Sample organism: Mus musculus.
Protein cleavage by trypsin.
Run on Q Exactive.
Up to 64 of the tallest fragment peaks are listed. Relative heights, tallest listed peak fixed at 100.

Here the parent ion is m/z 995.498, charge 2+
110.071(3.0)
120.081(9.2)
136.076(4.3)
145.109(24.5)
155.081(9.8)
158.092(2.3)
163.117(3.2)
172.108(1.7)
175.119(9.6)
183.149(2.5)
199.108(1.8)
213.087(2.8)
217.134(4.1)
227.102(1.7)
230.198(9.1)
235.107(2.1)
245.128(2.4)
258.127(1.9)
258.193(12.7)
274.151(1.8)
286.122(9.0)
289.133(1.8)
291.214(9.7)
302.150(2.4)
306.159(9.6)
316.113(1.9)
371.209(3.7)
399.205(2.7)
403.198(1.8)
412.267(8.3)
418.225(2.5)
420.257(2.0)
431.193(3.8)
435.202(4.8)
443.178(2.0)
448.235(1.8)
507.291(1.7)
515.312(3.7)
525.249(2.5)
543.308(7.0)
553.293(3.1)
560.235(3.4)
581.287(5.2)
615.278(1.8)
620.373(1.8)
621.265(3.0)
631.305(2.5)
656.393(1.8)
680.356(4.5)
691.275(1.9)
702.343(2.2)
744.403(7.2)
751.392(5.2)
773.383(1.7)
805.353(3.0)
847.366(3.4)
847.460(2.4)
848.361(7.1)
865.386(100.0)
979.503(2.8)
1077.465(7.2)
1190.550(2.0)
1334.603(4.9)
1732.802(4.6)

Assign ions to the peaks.
imm(F) = 120.081, intact tag = 145.109, int(PG) = 155.081, y1-NH3 = 158.092, y1 = 175.119, int(PD) = 213.087, int(PF-CO) = 217.134, a1 = 230.198, int(PF) = 245.128, b1 = 258.193, int(PGM) = 286.122, y2-NH3 = 289.133, int(PFG) = 302.150, y2 = 306.159, int(GEE) = 316.113, int(PGMI) = 399.205, b3 = 412.267, int(PFGE) = 431.193, y3 = 435.202, a4 = 515.312, b4 = 543.308, int(PFGEE) = 560.235, y5 = 621.265, b5 = 656.393, int(PFGEEM) = 691.275, y7-NH3 = 848.361, y7 = 865.386, y9 = 1077.465, y10 = 1190.550, y12 = 1334.603, y16 = 1732.802

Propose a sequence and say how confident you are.
[iTRAQ4plex]-LPGMIGSLPDPFGEEMR
Probability: 99%

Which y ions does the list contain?
y1, y2, y3, y5, y7, y9, y10, y12 and y16.

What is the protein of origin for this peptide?
Acid ceramidase (Asah1, Q9WV54), residues 100 to 116.